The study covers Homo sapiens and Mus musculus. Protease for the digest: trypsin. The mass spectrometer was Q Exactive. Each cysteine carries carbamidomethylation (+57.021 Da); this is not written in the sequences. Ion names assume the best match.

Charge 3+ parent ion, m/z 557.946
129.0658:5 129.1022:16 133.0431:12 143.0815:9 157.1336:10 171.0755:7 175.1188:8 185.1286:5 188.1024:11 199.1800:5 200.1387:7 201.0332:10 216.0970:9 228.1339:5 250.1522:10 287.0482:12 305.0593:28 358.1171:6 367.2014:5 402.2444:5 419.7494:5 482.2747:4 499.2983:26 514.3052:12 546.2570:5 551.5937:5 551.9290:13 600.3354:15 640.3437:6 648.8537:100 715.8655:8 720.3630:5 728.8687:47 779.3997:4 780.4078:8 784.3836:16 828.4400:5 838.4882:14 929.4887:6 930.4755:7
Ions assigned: 133.0431 immonium C(cam) | 157.1336 AI-CO internal | 175.1188 y1 | 185.1286 AI internal | 188.1024 a2 | 216.0970 b2 | 228.1339 GGL internal | 250.1522 y5 2+ | 358.1171 b3-H2O | 402.2444 y4 | 482.2747 y5-NH3 | 499.2983 y5 | 514.3052 y10 2+ | 640.3437 y13-NH3 2+ | 648.8537 y13 2+ | 720.3630 y14-NH3 2+ | 728.8687 y14 2+ | 779.3997 y15 2+
Proposed peptides:
* NTCPGDRSAITPGGLR - very high, 99%
Modifications: only the fixed ones; Intensity explained: 57%; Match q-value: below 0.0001